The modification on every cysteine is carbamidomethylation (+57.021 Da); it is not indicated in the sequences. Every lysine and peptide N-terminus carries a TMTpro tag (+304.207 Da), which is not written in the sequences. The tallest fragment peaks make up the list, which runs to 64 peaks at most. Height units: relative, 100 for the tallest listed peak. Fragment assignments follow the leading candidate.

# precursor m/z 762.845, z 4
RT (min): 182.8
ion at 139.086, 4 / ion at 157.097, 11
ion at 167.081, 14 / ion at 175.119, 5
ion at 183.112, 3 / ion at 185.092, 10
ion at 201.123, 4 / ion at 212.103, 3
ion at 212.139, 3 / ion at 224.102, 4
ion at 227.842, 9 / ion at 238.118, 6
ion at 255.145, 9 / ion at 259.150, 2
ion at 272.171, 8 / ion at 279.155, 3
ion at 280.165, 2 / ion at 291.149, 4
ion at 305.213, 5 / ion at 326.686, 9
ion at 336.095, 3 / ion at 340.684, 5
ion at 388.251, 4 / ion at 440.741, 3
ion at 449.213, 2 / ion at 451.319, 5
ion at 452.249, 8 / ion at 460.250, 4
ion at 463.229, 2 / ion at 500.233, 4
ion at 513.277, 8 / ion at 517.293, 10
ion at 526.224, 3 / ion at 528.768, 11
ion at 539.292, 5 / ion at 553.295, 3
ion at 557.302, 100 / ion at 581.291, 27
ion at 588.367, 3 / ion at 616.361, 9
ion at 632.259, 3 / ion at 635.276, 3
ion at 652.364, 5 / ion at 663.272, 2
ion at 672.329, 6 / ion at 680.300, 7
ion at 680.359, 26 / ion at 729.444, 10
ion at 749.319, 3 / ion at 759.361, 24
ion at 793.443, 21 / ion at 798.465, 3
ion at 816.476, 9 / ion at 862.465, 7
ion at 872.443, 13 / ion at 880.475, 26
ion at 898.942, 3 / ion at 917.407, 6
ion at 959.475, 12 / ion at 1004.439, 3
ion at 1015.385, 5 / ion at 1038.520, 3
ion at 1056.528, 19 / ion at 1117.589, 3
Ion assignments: 175.119: y1; 272.171: y2; 460.250: y4; 557.302: y5; 279.155: y5++; 672.329: y6; 759.361: y7; 872.443: y8; 959.475: y9; 1056.528: y10; 528.768: y10++; 917.407: y18++; 452.249: b1; 581.291: b2; 680.359: b3; 793.443: b4; 880.475: b5; 255.145: y2-NH3; 539.292: y5-H2O; 1038.520: y10-H2O; 517.293: b2-CH4SO; 616.361: b3-CH4SO; 729.444: b4-CH4SO; 816.476: b5-CH4SO; 862.465: b5-H2O; 1117.589: b8-H3PO4; 553.295: a2; 652.364: a3; 157.097: internal SP-CO; 167.081: internal SP-H2O; 183.112: internal LS-H2O; 185.092: internal SP; 201.123: internal LS; 212.103: internal NP; 336.095: internal PAS[Phospho]; 500.233: internal PSLSD; 305.213: whole tag
Peptide call: M[Oxidation]EVLSPAS[Phospho]PGGLS[Phospho]DGNPSLSDPSTPR
Confidence: 0.98
Other contenders: nothing close
Elemental formula: C115[13C]7H201N31[15N]2O51P2S | Calculated monoisotopic mass: 3047.3521 Da | Intensity explained: 80% | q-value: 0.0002 | From protein: Myb/SANT-like DNA-binding domain-containing protein 2 (MSANTD2, Q6P1R3) | Taxon: Homo sapiens | Neutral mass: 3047.351 Da | Order taken from the database: P6-S8, P9-N16, S23-T24

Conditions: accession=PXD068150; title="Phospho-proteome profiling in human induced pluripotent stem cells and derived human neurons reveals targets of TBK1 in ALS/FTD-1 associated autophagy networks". The sample was taken from Homo sapiens. Recorded for this sample: method: TMTpro 18-plex, Orbitrap HCD MS2. The enzyme used for digestion was trypsin. Fragmentation type: HCD.